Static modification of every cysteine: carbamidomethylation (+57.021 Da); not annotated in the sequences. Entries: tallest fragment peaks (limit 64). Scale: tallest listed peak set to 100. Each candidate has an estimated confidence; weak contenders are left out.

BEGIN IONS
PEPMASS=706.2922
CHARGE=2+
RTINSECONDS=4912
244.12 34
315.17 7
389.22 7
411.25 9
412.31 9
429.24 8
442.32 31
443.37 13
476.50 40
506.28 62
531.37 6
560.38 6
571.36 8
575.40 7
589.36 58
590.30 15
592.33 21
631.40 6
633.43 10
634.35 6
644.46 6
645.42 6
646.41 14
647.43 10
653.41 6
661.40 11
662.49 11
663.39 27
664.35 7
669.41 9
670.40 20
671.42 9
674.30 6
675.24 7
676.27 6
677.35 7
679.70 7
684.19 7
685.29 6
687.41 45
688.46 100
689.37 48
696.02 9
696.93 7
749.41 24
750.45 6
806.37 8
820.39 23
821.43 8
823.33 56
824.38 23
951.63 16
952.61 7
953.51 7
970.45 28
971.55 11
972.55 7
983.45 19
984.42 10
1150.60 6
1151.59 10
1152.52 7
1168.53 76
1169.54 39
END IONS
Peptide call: QWNYACM(ox)PTPQ
Match probability: 0.99
Not ruled out: none in contention
Elemental formula: C61H86N16O19S2 | Monoisotopic mass: 1410.5697 Da | Precursor mass error: +0.1 ppm | Share of listed intensity explained: 54% | Protein: Dermatopontin (DPT, Q07507) | Location: 72-82 | Measured neutral mass: 1410.570 Da | Specificity: one end was not made by the enzyme | Order taken from the database: Q1-W2, P8-T9, P10-Q11
Fragment assignments: y2 (244.12), b2 (315.17), b3-H2O (411.25), b3 (429.24), y4 (442.32), y4 iso1 (443.37), y5-H2O (571.36), b4-NH3 (575.40), y5 (589.36), y5 iso1 (590.30), b4 (592.33), b5-NH3 (646.41), b5 (663.39), b5 iso1 (664.35), y6 (749.41), y6 iso1 (750.45), b6-NH3 (806.37), y7 (820.39), y7 iso1 (821.43), b6 (823.33), b6 iso1 (824.38), b7 (970.45), b7 iso1 (971.55), y8 (983.45), y8 iso1 (984.42), b9-H2O (1150.60), b9-NH3 (1151.59), b9-NH3 iso1 (1152.52), b9 (1168.53), b9 iso1 (1169.54)

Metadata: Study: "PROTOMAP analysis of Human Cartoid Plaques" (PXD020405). Biological source: Homo sapiens. Recorded for this sample: material: carotid atherosclerotic plaque tissue; clinical group: carotid atherosclerosis; method: SDS-PAGE in-gel tryptic digest, label-free LC-MS/MS; fraction: gel band 21. Digestion was done with trypsin. Fragmentation by CID. Expect fragment mass errors of up to 0.5 m/z.